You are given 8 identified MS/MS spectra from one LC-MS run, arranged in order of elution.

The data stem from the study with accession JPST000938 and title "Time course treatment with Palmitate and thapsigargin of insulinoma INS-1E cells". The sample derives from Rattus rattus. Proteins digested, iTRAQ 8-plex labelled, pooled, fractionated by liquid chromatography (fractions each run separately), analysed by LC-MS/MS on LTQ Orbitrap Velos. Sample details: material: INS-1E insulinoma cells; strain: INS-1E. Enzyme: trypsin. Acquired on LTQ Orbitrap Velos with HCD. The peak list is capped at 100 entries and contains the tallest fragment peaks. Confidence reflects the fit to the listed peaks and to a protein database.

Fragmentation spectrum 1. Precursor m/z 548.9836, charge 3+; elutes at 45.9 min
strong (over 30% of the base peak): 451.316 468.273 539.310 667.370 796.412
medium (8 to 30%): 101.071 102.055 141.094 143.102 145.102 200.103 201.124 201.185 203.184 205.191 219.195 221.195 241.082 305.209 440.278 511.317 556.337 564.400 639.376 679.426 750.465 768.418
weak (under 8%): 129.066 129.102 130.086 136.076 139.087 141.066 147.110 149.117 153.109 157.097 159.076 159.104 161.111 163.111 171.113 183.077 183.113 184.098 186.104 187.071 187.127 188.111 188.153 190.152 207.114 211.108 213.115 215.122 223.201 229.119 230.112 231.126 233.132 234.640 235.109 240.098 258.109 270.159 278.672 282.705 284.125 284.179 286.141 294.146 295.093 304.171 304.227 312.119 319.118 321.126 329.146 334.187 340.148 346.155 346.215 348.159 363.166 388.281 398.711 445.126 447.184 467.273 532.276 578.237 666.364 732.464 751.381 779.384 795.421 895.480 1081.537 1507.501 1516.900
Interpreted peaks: 101.071 [Q immonium] | 102.055 [E immonium] | 136.076 [Y immonium] | 159.076 [int(AD-CO)] | 171.113 [int(VA)] | 187.071 [int(AD)] | 200.103 [int(AQ)] | 201.124 [int(EV-CO)] | 211.108 [int(EV-H2O)] | 229.119 [int(EV)] | 230.112 [int(QE-CO)] | 240.098 [int(QE-H2O)] | 258.109 [int(QE)] | 282.705 [y2^2] | 286.141 [int(VAD)] | 305.209 [cleaved tag] | 329.146 [int(AQE)] | 440.278 [a1] | 451.316 [y1] | 468.273 [b1] | 511.317 [a2] | 539.310 [b2] | 564.400 [y2] | 639.376 [a3] | 667.370 [b3] | 679.426 [y3] | 750.465 [y4] | 768.418 [a4] | 779.384 [b4-NH3] | 796.412 [b4] | 895.480 [b5] | 1081.537 [b7]
Call: [+304.2054]-YAQEVADLK[+304.2054]
Chance of being right: 0.99
Calculated monoisotopic mass: 1643.9344 Da
Error: -3.3 ppm

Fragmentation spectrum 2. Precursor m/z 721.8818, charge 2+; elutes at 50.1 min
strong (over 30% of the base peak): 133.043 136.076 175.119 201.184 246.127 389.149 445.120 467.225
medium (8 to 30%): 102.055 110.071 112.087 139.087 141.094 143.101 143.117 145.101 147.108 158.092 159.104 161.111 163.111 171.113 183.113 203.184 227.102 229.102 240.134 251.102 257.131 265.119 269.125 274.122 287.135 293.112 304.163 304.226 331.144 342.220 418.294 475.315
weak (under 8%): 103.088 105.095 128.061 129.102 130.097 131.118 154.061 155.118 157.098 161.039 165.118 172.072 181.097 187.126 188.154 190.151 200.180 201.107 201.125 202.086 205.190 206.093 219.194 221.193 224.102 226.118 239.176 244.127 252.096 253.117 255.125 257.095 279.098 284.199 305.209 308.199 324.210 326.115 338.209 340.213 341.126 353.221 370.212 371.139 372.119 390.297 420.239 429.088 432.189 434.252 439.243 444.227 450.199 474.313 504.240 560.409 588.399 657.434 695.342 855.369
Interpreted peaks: 102.055 [E immonium] | 112.087 [R-NH3 immonium] | 133.043 [C(cam) immonium] | 136.076 [Y immonium] | 158.092 [y1-NH3] | 175.119 [y1] | 287.135 [y2-NH3] | 304.163 [y2] | 305.209 [cleaved tag] | 331.144 [int(GIC[+57.0215])] | 389.149 [int(C[+57.0215]LD)] | 390.297 [a1] | 418.294 [b1] | 444.227 [int(GIC[+57.0215]L)] | 450.199 [y3-NH3] | 467.225 [y3] | 475.315 [b2] | 504.240 [y8-H2O^2] | 560.409 [a3] | 588.399 [b3] | 695.342 [y5] | 855.369 [y6]
Call: [+304.2054]-LGIC[+57.0215]LDYER
Chance of being right: 0.99
Calculated monoisotopic mass: 1441.7542 Da
Error: -3.6 ppm

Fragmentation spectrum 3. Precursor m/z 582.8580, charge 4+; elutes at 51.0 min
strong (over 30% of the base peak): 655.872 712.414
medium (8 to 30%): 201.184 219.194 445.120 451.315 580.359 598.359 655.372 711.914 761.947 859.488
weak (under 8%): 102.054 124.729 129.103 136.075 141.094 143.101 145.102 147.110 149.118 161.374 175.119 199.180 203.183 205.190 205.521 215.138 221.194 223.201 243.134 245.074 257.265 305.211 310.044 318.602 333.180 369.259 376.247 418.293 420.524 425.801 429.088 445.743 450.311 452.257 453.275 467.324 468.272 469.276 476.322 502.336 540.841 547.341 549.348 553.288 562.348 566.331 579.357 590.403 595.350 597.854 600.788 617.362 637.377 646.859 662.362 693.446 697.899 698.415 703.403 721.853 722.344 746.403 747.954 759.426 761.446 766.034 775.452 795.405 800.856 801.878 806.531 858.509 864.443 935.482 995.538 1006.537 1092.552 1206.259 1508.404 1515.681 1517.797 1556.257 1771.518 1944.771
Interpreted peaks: 102.054 [E immonium] | 215.138 [int(LT)] | 243.134 [int(LE)] | 245.074 [int(ED)] | 305.211 [cleaved tag] | 369.259 [b1^2] | 425.801 [b2^2] | 451.315 [y1] | 467.324 [b3-H2O^2] | 476.322 [b3^2] | 540.841 [b4^2] | 562.348 [y2-H2O] | 580.359 [y2] | 598.359 [b5^2] | 655.872 [b6^2] | 693.446 [y3] | 703.403 [b7-H2O^2] | 712.414 [b7^2] | 761.947 [b8^2] | 806.531 [y4]
Call: [+304.2054]-K[+304.2054]LTEDDLVLLEK[+304.2054]
Chance of being right: 0.99
Calculated monoisotopic mass: 2327.4080 Da
Error: -2.2 ppm

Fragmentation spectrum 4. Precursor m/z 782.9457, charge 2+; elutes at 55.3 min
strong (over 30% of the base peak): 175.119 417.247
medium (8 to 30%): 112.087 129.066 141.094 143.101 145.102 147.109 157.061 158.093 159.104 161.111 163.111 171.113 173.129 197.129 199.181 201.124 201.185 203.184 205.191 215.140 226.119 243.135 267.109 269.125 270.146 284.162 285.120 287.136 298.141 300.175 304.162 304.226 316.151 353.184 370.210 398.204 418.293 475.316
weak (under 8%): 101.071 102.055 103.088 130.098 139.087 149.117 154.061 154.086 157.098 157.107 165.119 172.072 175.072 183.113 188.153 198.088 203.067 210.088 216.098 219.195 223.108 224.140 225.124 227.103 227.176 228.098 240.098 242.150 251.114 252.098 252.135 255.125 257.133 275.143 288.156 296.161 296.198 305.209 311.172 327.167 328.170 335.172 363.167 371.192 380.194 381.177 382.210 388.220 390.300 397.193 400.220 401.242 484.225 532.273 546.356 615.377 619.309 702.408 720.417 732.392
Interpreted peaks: 102.055 [E immonium] | 112.087 [R-NH3 immonium] | 157.107 [y1-H2O] | 158.093 [y1-NH3] | 175.119 [y1] | 198.088 [int(GAS-H2O)] | 216.098 [int(GAS)] | 270.146 [int(SSL-H2O)] | 287.136 [y2-NH3] | 288.156 [int(SSL)] | 298.141 [int(LSD-H2O)] | 304.162 [y2] | 305.209 [cleaved tag] | 316.151 [int(LSD)] | 390.300 [a1] | 400.220 [y3-NH3] | 401.242 [int(SSLL)] | 417.247 [y3] | 418.293 [b1] | 475.316 [b2] | 532.273 [y4] | 546.356 [b3] | 615.377 [b4-H2O] | 619.309 [y5] | 702.408 [b5-H2O] | 720.417 [b5] | 732.392 [y6]
Call: [+304.2054]-IGASSLLSDIER
Chance of being right: 0.99
Calculated monoisotopic mass: 1563.8775 Da
Error: -0.4 ppm

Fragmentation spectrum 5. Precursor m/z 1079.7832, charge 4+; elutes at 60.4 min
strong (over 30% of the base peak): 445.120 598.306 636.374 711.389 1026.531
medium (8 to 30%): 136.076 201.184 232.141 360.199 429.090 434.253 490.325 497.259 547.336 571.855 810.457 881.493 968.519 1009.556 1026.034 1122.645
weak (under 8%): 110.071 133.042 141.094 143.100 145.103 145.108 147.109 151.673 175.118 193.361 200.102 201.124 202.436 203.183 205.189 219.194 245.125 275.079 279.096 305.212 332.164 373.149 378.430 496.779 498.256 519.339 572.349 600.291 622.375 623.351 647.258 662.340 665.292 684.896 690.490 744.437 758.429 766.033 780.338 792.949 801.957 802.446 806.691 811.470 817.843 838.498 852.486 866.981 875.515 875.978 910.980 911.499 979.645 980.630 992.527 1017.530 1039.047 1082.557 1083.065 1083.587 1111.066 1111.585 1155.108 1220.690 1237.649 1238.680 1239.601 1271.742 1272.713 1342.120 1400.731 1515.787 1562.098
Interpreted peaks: 110.071 [H immonium] | 133.042 [C(cam) immonium] | 136.076 [Y immonium] | 175.118 [y1] | 200.102 [y5^3] | 232.141 [y2] | 245.125 [int(PF)] | 275.079 [int(NC[+57.0215])] | 279.096 [int(YD)] | 305.212 [cleaved tag] | 332.164 [int(PFS)] | 360.199 [y3] | 373.149 [int(GSNN)] | 434.253 [b1] | 490.325 [b3^2] | 497.259 [y4] | 498.256 [y4 M+1] | 519.339 [a2] | 547.336 [b2] | 571.855 [b4^2] | 572.349 [b4^2 M+1] | 598.306 [y5] | 636.374 [b5^2] | 665.292 [int(PFSFAD)] | 684.896 [b6^2] | 711.389 [y6] | 758.429 [b7^2] | 792.949 [b8-H2O^2] | 801.957 [b8^2] | 802.446 [b8^2 M+1] | 810.457 [y7] | 811.470 [y7 M+1] | 838.498 [int(IK[+304.2054]YE)] | 866.981 [b9-NH3^2] | 881.493 [y8] | 968.519 [b11^2] | 979.645 [b3] | 992.527 [y9-NH3] | 1009.556 [y9] | 1017.530 [b12-NH3^2] | 1026.034 [b12^2] | 1026.531 [b12^2 M+1] | 1082.557 [b13^2] | 1083.065 [b13^2 M+1] | 1111.066 [b14^2] | 1111.585 [b14^2 M+1] | 1122.645 [y10] | 1237.649 [y11] | 1271.742 [b5] | 1400.731 [y12]
Call: [+304.2054]-EIK[+304.2054]YEPFSFADDIGSNNC[+57.0215]GYYDLQAVLTHQGR
Chance of being right: 0.99
Calculated monoisotopic mass: 4315.1105 Da
Error: -1.6 ppm

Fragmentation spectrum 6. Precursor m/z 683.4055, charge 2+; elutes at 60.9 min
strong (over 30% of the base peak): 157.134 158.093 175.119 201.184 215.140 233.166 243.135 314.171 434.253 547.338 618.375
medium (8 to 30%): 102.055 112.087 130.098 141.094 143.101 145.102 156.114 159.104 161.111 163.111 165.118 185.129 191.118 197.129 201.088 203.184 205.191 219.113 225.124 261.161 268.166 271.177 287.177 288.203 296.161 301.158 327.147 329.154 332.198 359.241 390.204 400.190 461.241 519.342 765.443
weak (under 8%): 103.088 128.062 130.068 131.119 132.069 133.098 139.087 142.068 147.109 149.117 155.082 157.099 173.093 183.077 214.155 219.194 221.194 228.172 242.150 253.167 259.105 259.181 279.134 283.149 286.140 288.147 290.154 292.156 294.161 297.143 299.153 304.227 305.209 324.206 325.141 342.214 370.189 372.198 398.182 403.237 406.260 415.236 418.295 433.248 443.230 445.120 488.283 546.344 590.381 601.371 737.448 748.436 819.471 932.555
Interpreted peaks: 102.055 [E immonium] | 112.087 [R-NH3 immonium] | 158.093 [y1-NH3] | 175.119 [y1] | 271.177 [y2-NH3] | 288.203 [y2] | 296.161 [int(LEA-H2O)] | 305.209 [cleaved tag] | 314.171 [int(LEA)] | 332.198 [int(LAF)] | 342.214 [y3-NH3] | 359.241 [y3] | 372.198 [int(FLE-H2O)] | 390.204 [int(FLE)] | 406.260 [a1] | 434.253 [b1] | 461.241 [int(AFLE)] | 488.283 [y4] | 519.342 [a2] | 547.338 [b2] | 590.381 [a3] | 601.371 [y5] | 618.375 [b3] | 737.448 [a4] | 748.436 [y6] | 765.443 [b4] | 819.471 [y7] | 932.555 [y8]
Call: [+304.2054]-ELAFLEALR
Chance of being right: 0.99
Calculated monoisotopic mass: 1364.7971 Da
Error: -0.4 ppm

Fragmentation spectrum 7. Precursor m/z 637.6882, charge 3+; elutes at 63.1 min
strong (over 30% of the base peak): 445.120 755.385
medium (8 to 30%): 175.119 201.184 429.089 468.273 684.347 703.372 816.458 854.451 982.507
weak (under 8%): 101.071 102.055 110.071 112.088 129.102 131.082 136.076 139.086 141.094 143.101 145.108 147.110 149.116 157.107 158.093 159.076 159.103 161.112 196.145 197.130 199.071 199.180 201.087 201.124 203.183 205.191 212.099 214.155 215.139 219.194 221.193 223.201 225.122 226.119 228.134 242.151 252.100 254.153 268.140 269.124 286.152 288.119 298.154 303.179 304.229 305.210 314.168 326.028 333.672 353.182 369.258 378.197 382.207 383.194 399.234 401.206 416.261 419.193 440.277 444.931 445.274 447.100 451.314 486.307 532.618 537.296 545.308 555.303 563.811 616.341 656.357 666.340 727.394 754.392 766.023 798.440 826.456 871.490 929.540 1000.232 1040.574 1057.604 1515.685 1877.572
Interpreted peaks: 101.071 [Q immonium] | 102.055 [E immonium] | 112.088 [R-NH3 immonium] | 131.082 [int(SA-CO)] | 136.076 [Y immonium] | 157.107 [y1-H2O] | 158.093 [y1-NH3] | 159.076 [int(SA)] | 175.119 [y1] | 201.087 [int(EA)] | 201.124 [int(LS)] | 214.155 [int(QL-CO)] | 228.134 [int(VQ)] | 242.151 [int(QL)] | 286.152 [y2-NH3] | 288.119 [int(SEA)] | 303.179 [y2] | 305.210 [cleaved tag] | 314.168 [int(AEL)] | 399.234 [y3-NH3] | 401.206 [int(LSAE)] | 416.261 [y3] | 440.277 [a1] | 468.273 [b1] | 537.296 [b2-H2O] | 545.308 [y4] | 555.303 [b2] | 616.341 [y5] | 656.357 [a3] | 666.340 [b3-H2O] | 684.347 [b3] | 703.372 [y6] | 727.394 [a4] | 755.385 [b4] | 798.440 [y7-H2O] | 816.458 [y7] | 826.456 [a5] | 854.451 [b5] | 929.540 [y8] | 982.507 [b6] | 1040.574 [y9-NH3] | 1057.604 [y9]
Call: [+304.2054]-YSEAVQLLSAELQR
Chance of being right: 0.99
Calculated monoisotopic mass: 1910.0416 Da
Error: +0.6 ppm

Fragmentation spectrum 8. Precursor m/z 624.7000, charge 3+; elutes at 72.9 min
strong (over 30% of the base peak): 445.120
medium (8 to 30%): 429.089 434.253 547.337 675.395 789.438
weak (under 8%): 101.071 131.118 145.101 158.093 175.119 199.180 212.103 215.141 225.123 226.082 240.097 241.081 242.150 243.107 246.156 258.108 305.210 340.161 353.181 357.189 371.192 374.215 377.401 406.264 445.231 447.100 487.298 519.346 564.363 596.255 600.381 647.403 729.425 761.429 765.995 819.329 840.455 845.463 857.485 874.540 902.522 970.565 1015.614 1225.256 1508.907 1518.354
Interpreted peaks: 101.071 [Q immonium] | 158.093 [y1-NH3] | 175.119 [y1] | 246.156 [y2] | 305.210 [cleaved tag] | 353.181 [int(IQE-H2O)] | 357.189 [y3-NH3] | 371.192 [int(IQE)] | 374.215 [y3] | 406.264 [a1] | 434.253 [b1] | 487.298 [y4] | 519.346 [a2] | 547.337 [b2] | 600.381 [y5] | 647.403 [a3] | 675.395 [b3] | 729.425 [y6] | 789.438 [b4] | 840.455 [y7-NH3] | 857.485 [y7] | 874.540 [a5] | 902.522 [b5] | 970.565 [y8] | 1015.614 [b6]
Call: [+304.2054]-ELQNLIQELLQAR
Chance of being right: 0.99
Calculated monoisotopic mass: 1871.0783 Da
Error: -0.1 ppm